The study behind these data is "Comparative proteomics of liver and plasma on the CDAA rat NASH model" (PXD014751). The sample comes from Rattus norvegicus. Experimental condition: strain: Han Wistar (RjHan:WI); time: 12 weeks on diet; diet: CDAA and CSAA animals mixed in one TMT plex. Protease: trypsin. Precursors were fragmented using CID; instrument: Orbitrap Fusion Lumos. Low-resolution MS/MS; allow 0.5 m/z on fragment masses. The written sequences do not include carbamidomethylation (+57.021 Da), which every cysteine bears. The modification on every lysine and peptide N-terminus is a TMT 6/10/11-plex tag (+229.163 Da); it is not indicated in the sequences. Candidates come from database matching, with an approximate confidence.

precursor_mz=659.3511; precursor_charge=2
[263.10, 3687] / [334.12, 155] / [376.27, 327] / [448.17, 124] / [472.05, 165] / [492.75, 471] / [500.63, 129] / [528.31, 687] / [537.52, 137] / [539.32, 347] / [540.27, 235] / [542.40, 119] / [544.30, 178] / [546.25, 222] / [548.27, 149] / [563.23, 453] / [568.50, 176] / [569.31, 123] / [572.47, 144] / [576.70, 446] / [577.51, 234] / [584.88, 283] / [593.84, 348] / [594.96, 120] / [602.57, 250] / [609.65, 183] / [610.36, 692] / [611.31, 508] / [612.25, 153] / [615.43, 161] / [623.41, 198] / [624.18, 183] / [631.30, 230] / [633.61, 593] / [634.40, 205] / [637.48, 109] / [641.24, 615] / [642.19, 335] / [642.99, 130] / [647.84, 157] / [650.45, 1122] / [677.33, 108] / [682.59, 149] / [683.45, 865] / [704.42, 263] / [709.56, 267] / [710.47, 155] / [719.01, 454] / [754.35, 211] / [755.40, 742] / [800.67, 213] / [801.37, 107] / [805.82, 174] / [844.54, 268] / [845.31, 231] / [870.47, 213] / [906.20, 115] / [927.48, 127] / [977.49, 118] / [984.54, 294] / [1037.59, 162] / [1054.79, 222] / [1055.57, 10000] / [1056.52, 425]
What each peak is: 263.10 -> y2, 563.23 -> y6, 755.40 -> b5, 870.47 -> b6, 984.54 -> b8, 1055.57 -> b9, 650.45 -> prec-18(2+), 1056.52 -> b9+i
Candidate peptides: {"GQNLLDGGAPF": 0.99}
Modifications: only the fixed ones
Molecular formula: C56[13C]4H93N14[15N]O18
Monoisotopic mass: 1316.6928 Da
Mass error: -3.9 ppm
Share of listed intensity explained: 54%
Bond coverage: 4 of 10
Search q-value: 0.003
Neutral mass: 1316.688 Da
Order not shown by the fragments: G1-L5, P10-F11